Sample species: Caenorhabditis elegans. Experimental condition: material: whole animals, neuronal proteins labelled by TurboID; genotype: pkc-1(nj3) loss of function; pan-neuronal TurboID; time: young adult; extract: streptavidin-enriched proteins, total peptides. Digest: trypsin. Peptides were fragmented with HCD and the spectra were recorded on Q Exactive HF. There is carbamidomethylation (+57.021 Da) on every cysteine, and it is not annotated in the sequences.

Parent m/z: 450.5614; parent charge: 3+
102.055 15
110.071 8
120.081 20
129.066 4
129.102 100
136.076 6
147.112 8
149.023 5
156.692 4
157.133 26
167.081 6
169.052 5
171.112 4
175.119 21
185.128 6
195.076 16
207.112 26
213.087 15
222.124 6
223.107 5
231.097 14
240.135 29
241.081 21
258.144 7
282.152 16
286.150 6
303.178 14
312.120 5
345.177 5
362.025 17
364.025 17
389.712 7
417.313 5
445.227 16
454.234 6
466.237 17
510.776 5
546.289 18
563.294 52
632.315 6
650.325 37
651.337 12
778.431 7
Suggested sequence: EEALEKSPYQR, probability 0.99
Modified residues: none | Calculated monoisotopic mass: 1348.6623 Da | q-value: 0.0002 | Source protein: Small ribosomal subunit protein uS5 (rps-2, P51403) | Position in protein: 254-264 | Neutral mass: 1348.662 Da | Order not fixed by the main ion series: none
Annotated peaks: [(175.119, "y1"), (303.178, "y2"), (466.237, "y3"), (563.294, "y4"), (282.152, "y4 2+"), (650.325, "y5"), (778.431, "y6"), (389.712, "y6 2+"), (454.234, "y7 2+"), (510.776, "y8 2+"), (546.289, "y9 2+"), (286.150, "y2-NH3"), (632.315, "y5-H2O"), (445.227, "y7-H2O 2+"), (241.081, "b2-H2O"), (312.120, "b3-H2O"), (102.055, "a1"), (231.097, "a2"), (157.133, "int(AL-CO)"), (185.128, "int(AL)"), (240.135, "int(EK-H2O)"), (258.144, "int(EK)"), (345.177, "int(EKS)"), (136.076, "imm(Y)")]